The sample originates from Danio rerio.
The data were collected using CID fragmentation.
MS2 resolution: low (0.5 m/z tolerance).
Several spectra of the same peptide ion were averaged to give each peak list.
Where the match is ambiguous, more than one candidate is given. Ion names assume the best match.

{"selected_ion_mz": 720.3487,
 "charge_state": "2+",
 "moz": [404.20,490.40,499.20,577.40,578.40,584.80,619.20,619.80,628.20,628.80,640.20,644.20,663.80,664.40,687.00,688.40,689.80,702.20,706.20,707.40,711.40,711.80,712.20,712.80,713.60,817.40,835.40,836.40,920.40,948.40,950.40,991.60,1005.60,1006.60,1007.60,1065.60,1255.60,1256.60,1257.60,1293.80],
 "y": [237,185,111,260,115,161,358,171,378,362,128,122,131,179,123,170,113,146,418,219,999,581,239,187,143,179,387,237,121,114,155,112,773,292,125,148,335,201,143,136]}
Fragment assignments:
mz,ion
490.40,y4
577.40,y5 +S
706.20,y6 +E
835.40,y7 +E
948.40,y8 +L
1005.60,y9 +G
584.80,y10(2+) +Y
1255.60,y11 +S
628.20,y11(2+)
663.80,y12(2+) +A
950.40,b9
1065.60,b10 +D
1293.80,b12 +LD
688.40,y6-18
817.40,y7-18
711.40,p-18(2+)
578.40,y5 M+1
836.40,y7 M+1
1006.60,y9 M+1
1256.60,y11 M+1
Top hit: LASYGLEESDLDK
How sure: 99%
PTMs: none
Matched intensity: 60%
Cleavages seen: 11 of 12